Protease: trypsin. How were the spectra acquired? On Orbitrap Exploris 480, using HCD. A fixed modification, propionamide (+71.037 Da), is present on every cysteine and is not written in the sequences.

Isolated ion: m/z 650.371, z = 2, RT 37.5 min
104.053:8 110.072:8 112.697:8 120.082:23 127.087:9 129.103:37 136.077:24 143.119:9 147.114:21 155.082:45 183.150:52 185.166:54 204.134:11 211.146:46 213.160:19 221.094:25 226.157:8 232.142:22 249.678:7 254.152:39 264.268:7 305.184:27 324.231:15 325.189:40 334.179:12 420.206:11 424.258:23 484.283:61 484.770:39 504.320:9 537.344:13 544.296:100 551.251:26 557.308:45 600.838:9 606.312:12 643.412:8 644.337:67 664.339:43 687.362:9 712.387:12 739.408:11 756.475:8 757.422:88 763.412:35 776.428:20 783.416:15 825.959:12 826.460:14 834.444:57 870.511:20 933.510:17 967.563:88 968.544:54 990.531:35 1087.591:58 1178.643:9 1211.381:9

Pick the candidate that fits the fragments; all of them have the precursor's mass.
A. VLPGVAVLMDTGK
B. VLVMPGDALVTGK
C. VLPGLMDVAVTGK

Option: A; peptide: VLPGVAVLMDTGK.

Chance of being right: 99%
Peak annotations: 104.053 = imm M, 129.103 = y1-H2O, 147.114 = y1, 185.166 = a2, 204.134 = y2, 213.160 = b2, 254.152 = int. PGV, 305.184 = y3, 325.189 = int. PGVA, 420.206 = y4, 424.258 = int. PGVAV, 537.344 = b6, 544.296 = y11++, 551.251 = y5, 600.838 = y12++, 664.339 = y6, 763.412 = y7, 834.444 = y8, 933.510 = y9, 990.531 = y10, 1087.591 = y11
Probably mixed in: YGLPILSPIDGR/2 at m/z 650.87, with 221.094 = b2, 232.142 = y2, 334.179 = b3, 557.308 = y5, 644.337 = y6, 757.422 = y7, 870.511 = y8, 967.563 = y9